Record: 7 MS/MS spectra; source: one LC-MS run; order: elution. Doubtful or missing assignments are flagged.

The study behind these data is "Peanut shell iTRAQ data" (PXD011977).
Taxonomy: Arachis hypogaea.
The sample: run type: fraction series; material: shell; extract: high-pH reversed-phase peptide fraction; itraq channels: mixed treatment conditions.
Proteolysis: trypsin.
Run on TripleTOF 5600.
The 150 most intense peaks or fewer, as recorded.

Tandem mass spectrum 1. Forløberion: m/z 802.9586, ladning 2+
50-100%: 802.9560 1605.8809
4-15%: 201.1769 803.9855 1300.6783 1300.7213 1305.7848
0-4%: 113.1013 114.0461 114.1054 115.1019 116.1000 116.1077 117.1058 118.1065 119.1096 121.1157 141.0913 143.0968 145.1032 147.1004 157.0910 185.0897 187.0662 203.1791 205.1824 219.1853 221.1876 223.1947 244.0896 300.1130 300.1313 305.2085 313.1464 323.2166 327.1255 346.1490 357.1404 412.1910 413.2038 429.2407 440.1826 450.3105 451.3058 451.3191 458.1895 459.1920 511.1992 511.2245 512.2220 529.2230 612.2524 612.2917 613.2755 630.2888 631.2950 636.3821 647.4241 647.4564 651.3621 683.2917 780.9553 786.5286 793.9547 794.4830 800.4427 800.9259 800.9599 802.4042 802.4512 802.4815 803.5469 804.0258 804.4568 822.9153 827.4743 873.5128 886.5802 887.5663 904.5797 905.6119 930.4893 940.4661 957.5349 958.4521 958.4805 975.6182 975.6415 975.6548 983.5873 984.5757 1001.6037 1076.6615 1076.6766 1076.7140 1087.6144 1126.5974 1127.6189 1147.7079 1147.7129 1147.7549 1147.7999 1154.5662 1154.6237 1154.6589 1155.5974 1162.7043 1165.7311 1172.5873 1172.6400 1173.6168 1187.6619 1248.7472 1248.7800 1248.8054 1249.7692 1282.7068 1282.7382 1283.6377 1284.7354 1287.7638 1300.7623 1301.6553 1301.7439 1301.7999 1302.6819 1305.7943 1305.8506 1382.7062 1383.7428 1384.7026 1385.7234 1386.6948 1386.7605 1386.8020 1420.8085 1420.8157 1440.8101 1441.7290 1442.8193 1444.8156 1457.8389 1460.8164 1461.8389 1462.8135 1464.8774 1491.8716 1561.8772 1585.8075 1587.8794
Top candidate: (ac)-AADGTATATRPVK(itraq8) - 0.99
Peak identities: tag reporter 113.1013; tag reporter 114.1054; tag reporter 115.1019; tag reporter 116.1077; tag reporter 117.1058; tag reporter 118.1065; tag reporter 119.1096; tag reporter 121.1157; b2 185.0897; b4 357.1404; b5-H2O 440.1826; y1 451.3191; b5 458.1895; b5 13C 459.1920; b6-H2O 511.2245; b6 529.2230; b7-H2O 612.2524; b8-H2O 683.2917; y4-NH3 786.5286; p-H2O++ 793.9547; y5-H2O 886.5802; y5-NH3 887.5663; y5 904.5797; b10-H2O 940.4661; b10 958.4521; y6 975.6182; y7 1076.6766; y8 1147.7079; b12 1154.5662; y9 1248.7800; y10-H2O 1287.7638; y10 1305.7848; y11 1420.8085; y12 1491.8716

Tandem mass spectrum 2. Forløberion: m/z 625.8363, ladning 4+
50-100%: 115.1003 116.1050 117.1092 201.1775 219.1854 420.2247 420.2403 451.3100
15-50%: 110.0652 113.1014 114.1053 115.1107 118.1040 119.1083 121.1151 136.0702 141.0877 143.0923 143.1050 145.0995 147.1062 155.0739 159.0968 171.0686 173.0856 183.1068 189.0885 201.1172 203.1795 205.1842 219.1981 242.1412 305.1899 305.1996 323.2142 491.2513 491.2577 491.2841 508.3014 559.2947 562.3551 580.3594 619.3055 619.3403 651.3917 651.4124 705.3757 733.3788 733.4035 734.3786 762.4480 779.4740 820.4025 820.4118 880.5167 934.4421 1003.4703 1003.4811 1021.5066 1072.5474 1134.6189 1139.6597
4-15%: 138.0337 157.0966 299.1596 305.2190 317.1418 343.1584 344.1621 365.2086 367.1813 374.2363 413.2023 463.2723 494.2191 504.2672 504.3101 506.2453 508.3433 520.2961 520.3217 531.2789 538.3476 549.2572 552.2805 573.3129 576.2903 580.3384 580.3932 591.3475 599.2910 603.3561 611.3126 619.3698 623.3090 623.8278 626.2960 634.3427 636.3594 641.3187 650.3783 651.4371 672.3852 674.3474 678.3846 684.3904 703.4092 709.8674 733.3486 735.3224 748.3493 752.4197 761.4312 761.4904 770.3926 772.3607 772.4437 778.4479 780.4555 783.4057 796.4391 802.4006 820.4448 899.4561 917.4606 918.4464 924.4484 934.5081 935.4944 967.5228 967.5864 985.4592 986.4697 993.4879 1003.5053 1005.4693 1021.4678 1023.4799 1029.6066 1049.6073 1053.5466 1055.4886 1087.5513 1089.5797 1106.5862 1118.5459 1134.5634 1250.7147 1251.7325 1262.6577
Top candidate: (itraq8)-DAQNSNSIQVATSTQAEK(itraq8) - 0.99
Peak identities: tag reporter 113.1014; tag reporter 114.1053; tag reporter 115.1107; tag reporter 116.1050; tag reporter 117.1092; tag reporter 118.1040; tag reporter 119.1083; tag reporter 121.1151; b1 420.2403; y1 451.3100; a2 463.2723; b2 491.2841; y2-H2O 562.3551; y2 580.3594; a3 591.3475; b3 619.3403; y3 651.3917; b4 733.3788; y4-H2O 761.4312; b5-H2O 802.4006; b5 820.4118; y5 880.5167; b6 934.4421; y6 967.5228; a7 993.4879; b7-H2O 1003.4703; b7 1021.4678; b8 1134.5634

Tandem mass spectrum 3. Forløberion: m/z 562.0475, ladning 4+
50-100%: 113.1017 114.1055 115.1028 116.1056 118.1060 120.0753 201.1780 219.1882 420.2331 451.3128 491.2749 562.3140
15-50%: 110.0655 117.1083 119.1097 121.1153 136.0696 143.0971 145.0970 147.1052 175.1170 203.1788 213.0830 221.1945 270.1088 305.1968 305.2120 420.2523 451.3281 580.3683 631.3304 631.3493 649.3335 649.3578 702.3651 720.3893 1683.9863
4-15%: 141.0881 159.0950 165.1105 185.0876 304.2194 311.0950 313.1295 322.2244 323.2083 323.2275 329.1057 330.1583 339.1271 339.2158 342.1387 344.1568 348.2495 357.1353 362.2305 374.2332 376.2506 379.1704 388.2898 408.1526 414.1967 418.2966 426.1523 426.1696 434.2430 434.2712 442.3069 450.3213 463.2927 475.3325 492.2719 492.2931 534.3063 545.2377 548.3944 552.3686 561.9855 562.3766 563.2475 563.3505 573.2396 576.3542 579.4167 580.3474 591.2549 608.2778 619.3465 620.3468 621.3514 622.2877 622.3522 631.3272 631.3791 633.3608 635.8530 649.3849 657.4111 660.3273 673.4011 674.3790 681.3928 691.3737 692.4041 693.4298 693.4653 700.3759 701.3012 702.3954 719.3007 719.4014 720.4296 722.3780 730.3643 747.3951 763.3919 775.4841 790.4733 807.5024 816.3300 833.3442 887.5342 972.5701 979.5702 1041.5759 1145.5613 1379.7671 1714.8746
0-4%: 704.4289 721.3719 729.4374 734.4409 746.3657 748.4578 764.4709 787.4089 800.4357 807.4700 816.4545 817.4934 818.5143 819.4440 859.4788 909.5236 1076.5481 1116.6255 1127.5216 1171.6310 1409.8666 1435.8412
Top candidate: (itraq8)-DAASAPDGSSFQNLEK(itraq8) - 0.90
Peak identities: tag reporter 113.1017; tag reporter 114.1055; tag reporter 115.1028; tag reporter 116.1056; tag reporter 117.1083; tag reporter 118.1060; tag reporter 119.1097; tag reporter 121.1153; int PDG 270.1088; intact tag 305.2120; b1 420.2331; y1 451.3128; b2 491.2749; y2 580.3683; a4 621.3514; b4-H2O 631.3304; b4 649.3578; b5-H2O 702.3651; b5 720.3893; y11++ 763.3919; y4-NH3 790.4733; y4 807.5024; b10-H2O 1145.5613

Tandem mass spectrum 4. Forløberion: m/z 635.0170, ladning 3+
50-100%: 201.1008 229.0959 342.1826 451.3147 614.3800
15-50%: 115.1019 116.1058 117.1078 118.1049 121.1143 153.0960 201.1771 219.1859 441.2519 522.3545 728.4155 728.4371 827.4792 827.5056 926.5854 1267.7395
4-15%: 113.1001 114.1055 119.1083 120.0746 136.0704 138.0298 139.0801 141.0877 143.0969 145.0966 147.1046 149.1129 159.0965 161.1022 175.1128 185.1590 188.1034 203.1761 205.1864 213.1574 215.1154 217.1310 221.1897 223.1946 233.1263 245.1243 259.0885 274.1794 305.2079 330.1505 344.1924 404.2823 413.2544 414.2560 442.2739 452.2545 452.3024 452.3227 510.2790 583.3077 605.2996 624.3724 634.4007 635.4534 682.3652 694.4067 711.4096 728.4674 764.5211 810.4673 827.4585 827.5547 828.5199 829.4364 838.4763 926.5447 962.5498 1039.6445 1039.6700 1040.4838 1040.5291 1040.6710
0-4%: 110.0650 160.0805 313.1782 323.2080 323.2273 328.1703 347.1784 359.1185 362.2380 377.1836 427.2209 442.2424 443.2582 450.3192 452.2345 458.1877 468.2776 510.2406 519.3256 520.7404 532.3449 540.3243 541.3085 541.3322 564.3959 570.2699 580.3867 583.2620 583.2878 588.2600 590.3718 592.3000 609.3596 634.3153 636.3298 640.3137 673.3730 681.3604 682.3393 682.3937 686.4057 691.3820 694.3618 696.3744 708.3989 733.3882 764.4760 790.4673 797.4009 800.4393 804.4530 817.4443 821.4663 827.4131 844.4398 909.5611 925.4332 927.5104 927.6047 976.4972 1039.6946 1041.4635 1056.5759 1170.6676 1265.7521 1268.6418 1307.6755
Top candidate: (itraq8)-M(ox)MVDQDVELAK(itraq8) - 0.80; else (itraq8)-MM(ox)VDQDVELAK(itraq8) - 0.10
The fragments leave the site open.
Peak identities for the first candidate: tag reporter 114.1055; tag reporter 115.1019; tag reporter 116.1058; tag reporter 117.1078; tag reporter 118.1049; tag reporter 119.1083; tag reporter 121.1143; y1 451.3147; b1 452.2545; y2 522.3545; b2 583.2878; b3 682.3652; b4-CH4SO 733.3882; y4 764.4760; b4 797.4009; b5 925.4332; b6 1040.4838

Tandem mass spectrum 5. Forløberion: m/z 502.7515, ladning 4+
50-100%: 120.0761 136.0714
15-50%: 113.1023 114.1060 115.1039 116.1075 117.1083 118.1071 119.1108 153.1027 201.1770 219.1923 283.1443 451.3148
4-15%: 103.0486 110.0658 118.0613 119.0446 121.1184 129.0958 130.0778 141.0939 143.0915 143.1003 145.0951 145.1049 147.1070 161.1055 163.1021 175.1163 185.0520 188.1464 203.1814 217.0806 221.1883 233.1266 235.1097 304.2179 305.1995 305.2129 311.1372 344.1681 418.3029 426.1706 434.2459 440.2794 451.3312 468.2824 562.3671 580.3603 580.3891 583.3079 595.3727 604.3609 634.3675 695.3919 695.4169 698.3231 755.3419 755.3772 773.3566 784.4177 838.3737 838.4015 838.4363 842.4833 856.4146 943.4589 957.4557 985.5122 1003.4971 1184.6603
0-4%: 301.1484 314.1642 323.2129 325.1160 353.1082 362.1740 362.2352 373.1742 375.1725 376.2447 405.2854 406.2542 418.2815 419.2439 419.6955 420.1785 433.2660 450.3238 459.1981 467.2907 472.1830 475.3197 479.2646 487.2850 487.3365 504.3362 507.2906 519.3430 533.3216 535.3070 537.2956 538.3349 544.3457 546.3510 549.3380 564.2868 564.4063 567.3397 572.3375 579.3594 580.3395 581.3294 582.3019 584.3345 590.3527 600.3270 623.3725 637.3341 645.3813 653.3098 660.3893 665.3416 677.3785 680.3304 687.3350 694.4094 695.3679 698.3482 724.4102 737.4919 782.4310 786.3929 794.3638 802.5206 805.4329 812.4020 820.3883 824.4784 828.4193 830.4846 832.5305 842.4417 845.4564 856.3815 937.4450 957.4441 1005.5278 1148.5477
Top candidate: (itraq8)-YDDGTFYFDEK(itraq8) - 0.99
Peak identities: tag reporter 113.1023; tag reporter 114.1060; tag reporter 115.1039; tag reporter 116.1075; tag reporter 117.1083; tag reporter 118.1071; tag reporter 119.1108; tag reporter 121.1184; intact tag 305.2129; a1 440.2794; y1 451.3148; b1 468.2824; y2 580.3603; b2 583.3079; y3-H2O 677.3785; b3-H2O 680.3304; y3 695.3919; b3 698.3231; b4 755.3419; b5-H2O 838.4015; b5 856.4146; y5 1005.5278; b7-H2O 1148.5477

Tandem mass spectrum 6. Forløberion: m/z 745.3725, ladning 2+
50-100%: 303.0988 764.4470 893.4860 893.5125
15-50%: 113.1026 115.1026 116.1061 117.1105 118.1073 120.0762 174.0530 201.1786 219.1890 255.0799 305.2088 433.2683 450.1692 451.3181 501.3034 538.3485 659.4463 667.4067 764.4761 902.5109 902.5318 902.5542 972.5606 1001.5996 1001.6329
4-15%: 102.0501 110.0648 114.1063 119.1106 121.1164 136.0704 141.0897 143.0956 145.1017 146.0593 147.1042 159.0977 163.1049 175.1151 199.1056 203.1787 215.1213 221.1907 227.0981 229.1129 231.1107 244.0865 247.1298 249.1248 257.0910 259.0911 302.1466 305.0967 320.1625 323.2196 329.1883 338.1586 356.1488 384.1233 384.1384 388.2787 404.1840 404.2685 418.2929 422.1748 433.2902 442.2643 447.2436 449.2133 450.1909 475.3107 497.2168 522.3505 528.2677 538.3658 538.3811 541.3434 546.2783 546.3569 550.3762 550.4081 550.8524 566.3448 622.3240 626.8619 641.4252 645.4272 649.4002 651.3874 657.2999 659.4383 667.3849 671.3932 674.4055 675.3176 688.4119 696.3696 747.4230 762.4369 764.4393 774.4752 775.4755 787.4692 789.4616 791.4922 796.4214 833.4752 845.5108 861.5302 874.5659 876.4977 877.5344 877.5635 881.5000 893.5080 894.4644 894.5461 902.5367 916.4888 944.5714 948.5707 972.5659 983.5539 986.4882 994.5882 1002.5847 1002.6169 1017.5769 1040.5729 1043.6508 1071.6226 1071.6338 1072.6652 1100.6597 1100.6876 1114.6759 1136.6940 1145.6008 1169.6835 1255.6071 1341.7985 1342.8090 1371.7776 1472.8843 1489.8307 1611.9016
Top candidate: (ac)-MEFFPEESK(itraq8) - 0.99
Peak identities: tag reporter 113.1026; tag reporter 114.1063; tag reporter 115.1026; tag reporter 116.1061; tag reporter 117.1105; tag reporter 118.1073; tag reporter 119.1106; tag reporter 121.1164; b2 303.0988; a3 422.1748; y5++ 447.2436; b3 450.1692; y1 451.3181; y2 538.3485; y3 667.3849; y4 796.4214; y5 893.4860; y6 1040.5729

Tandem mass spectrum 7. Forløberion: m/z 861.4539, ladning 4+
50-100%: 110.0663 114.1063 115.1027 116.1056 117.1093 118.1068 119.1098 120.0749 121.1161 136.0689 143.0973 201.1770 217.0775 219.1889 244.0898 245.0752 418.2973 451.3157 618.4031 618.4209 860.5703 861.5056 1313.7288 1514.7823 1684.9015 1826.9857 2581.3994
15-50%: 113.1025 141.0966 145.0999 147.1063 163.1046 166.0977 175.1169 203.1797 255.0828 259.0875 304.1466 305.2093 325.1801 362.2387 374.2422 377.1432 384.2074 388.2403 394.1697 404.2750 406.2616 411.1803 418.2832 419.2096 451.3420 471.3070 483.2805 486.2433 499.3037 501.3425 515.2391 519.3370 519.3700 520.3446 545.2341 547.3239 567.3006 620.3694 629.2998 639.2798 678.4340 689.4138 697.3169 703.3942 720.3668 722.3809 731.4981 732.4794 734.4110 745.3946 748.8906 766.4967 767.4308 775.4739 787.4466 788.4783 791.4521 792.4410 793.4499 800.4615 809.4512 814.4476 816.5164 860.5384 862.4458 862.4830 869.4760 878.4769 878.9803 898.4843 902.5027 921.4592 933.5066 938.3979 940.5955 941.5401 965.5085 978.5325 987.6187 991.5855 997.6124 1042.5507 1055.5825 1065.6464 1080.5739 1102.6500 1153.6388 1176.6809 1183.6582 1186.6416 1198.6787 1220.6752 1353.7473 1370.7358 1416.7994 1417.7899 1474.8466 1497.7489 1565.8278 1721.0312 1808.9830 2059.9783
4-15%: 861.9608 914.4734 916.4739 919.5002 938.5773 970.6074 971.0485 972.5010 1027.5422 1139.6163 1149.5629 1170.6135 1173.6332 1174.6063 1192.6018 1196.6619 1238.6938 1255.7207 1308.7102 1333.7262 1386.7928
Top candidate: (itraq8)-TIVIEHSNDGSGIGAALLAASHSQYLGVDEN - 0.90
Peak identities: tag reporter 113.1025; tag reporter 114.1063; tag reporter 115.1027; tag reporter 116.1056; tag reporter 117.1093; tag reporter 118.1068; tag reporter 119.1098; tag reporter 121.1161; y2-H2O 244.0898; y2-NH3 245.0752; b1 406.2616; b6++ 499.3037; b2-H2O 501.3425; b2 519.3370; b3 618.4209; b11-H2O++ 720.3668; b4 731.4981; b12-H2O++ 748.8906; b13++ 814.4476; b15-H2O++ 869.4760; b15++ 878.4769; b15++ 13C 878.9803; b6 997.6124; b8 1198.6787; b24-H2O++ 1308.7102; b9 1313.7288; b10 1370.7358; b12-NH3 1497.7489; b12 1514.7823; b14 1684.9015; b16-H2O 1808.9830; b16 1826.9857